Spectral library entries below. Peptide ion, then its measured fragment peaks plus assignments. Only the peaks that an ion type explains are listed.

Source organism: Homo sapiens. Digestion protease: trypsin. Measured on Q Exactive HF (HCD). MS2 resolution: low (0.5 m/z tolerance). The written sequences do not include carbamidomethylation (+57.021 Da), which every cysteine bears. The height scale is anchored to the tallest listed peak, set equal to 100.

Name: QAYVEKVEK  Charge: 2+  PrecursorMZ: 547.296
129.10 100 y1-H2O
147.15 73 y1
200.23 13 b2
258.16 63 y2-H2O
276.14 39 y2
345.22 16 b3-H2O
375.23 28 y3
444.22 15 b4-H2O
538.54 21 p-H2O^2
591.39 11 b5
701.37 15 b6-H2O
719.39 30 b6
818.46 14 b7
965.47 38 y8
P(correct): 98%

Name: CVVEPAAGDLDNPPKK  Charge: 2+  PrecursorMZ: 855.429
129.18 26 y1-H2O
147.13 12 y1
232.15 100 a2
260.06 70 b2
341.15 12 b3-H2O
359.22 26 b3
372.27 12 y3
469.30 63 y4
566.34 13 y5-NH3
583.39 15 y5
638.31 8 b6-H2O
698.45 6 y6
727.39 13 b7
811.39 11 y7
983.49 10 y9
1054.51 8 y10
1205.66 6 y12-NH3
1222.65 43 y12
1223.69 27 y12 isotope
P(correct): 98%

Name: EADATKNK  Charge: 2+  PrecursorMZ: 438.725
129.13 33 y1-H2O
147.16 69 y1
173.13 29 a2
183.13 7 b2-H2O
201.12 16 b2
288.15 27 a3
298.14 85 b3-H2O
316.17 50 b3
369.23 14 b4-H2O
374.25 12 y7^2
387.21 6 b4
389.14 20 y3
488.19 6 b5
543.29 14 y5-H2O
561.32 100 y5
562.30 13 y5 isotope
P(correct): 90%
Other contenders: EADATNKK (confidence 10%)

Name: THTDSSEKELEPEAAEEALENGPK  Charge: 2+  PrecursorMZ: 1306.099
129.17 41 y1-H2O
227.15 36 y2-NH3
239.16 97 b2
301.10 100 y3
340.40 55 b3
398.18 46 y4-NH3
415.27 58 y4
455.10 53 b4
514.26 32 a5
526.30 32 y5-H2O
544.23 34 y5
728.37 35 y7
742.41 29 y14^2 or b13^2
857.56 35 y8
886.37 34 b8
997.41 66 b9-H2O
998.26 32 b9-H2O isotope
1111.57 28 b10-NH3 or y11-NH3
1128.59 26 b10 or y11
1240.54 30 b11-NH3
1354.68 35 y13 or b12
P(correct): 99%

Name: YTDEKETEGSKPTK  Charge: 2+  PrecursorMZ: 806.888
129.13 100 y1-H2O
147.10 15 y1
237.13 29 a2
248.21 17 y2
265.21 20 b2
345.27 73 y3
352.09 15 a3
473.31 19 y4
509.24 17 b4
617.36 36 y6
637.42 17 b5
746.37 36 y7
747.40 19 y7 isotope
766.34 16 b6
797.81 18 p-H2O^2
847.38 33 y8
848.33 20 y8 isotope
976.50 33 y9
1104.62 22 y10
1105.51 18 y10 isotope
P(correct): 99%